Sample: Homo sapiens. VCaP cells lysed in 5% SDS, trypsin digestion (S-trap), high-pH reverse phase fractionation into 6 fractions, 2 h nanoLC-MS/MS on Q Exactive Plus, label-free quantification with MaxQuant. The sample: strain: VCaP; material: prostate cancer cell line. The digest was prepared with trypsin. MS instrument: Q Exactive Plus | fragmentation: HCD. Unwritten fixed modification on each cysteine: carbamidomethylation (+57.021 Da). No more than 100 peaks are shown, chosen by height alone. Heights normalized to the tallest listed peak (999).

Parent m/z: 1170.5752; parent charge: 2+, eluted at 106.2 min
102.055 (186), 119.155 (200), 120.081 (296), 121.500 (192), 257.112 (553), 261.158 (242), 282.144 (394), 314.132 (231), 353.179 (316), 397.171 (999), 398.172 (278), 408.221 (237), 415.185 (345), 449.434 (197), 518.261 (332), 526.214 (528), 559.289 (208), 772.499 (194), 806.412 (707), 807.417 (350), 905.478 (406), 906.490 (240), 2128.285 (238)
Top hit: [+27.9949]-VEGTEPTTAFNLFVGNLNFNK (40%)
Neutral mass: 2339.136 Da
Fragment matches:
  102.055 imm. E
  120.081 imm. F
  257.112 b2
  261.158 y2
  314.132 b3
  397.171 b4-H2O
  398.172 b4-H2O M+1
  408.221 y3
  415.185 b4
  518.261 PTTAF internal
  526.214 b5-H2O
  806.412 y7
  807.417 y7 M+1
  905.478 y8